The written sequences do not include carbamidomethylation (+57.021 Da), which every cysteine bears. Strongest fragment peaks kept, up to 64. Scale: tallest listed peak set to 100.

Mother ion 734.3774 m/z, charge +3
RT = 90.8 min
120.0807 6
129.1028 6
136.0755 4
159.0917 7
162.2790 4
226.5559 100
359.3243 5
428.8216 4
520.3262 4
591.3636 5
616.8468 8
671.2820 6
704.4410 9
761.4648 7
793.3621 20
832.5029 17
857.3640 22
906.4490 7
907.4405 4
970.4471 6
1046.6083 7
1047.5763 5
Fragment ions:
129.1028	a2
136.0755	imm(Y)
159.0917	imm(W)
520.3262	b5
591.3636	b6
671.2820	y5
704.4410	b7
761.4648	b8
793.3621	y6-CH4SO
832.5029	b9
857.3640	y6
906.4490	y7-CH4SO
970.4471	y7
1046.6083	b11
Proposed sequence: GVIHIALGAVDNALWDM(ox)YAR
Certainty: good
Elemental formula: C99H153N27O28S; Calculated mass: 2200.1099 Da

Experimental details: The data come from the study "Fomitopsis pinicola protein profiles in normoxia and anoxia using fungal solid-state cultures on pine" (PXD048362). organism=Fomitopsis pinicola. Shotgun proteomics compared the brown-rot fungus Fomitopsis pinicola grown in solid-state culture on pine wood under normoxia (air) and anoxia (nitrogen). The aim was to characterise the molecular changes, including wood-degrading enzymes, induced by each atmosphere. The protease used was trypsin. Recorded on Orbitrap Exploris 480.